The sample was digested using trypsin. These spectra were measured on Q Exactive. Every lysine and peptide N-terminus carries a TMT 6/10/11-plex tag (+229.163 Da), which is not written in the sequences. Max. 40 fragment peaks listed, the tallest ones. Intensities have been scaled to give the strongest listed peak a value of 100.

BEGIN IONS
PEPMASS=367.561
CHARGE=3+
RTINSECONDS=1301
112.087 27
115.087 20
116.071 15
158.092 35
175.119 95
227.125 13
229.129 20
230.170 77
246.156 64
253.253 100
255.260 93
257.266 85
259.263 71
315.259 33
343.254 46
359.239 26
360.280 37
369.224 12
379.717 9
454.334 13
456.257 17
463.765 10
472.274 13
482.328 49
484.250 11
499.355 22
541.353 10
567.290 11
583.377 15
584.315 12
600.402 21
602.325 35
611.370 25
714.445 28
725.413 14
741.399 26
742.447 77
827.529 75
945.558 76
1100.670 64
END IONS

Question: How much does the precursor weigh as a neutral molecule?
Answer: 1099.661 Da; that is (m/z − 1.00728) times 3.

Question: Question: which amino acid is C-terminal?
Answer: Arginine (R).

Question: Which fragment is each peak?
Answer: 175.119 = y1+ +R, 246.156 = y2+ +A, 359.239 = y3+ +I, 602.325 = y5+ +EN, 379.717 = y6++ +R, 343.254 = b1+ +I, 499.355 = b2+ +R, 742.447 = b4+ +EN, 158.092 = y1-NH3+, 229.129 = y2-NH3+, 456.257 = y4-NH3+, 584.315 = y5-H2O+, 741.399 = y6-NH3+, 482.328 = b2-NH3+, 611.370 = b3-NH3+, 725.413 = b4-NH3+, 315.259 = a1+, 600.402 = a3+, 714.445 = a4+, 1100.670 = precursor+, 112.087 = imm(R-NH3), 230.170 = tag ion

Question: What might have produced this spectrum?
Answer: IRENIAR
Match confidence: 0.90
Also possible: -

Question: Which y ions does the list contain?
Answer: y1, y2, y3, y5 and y6.

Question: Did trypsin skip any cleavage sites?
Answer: Number missed: 1, directly after R2.

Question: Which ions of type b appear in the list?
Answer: b1, b2 and b4.

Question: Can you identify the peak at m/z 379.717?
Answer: m/z 379.717, ion y6++, the last 6 residues (RENIAR), charge 2+.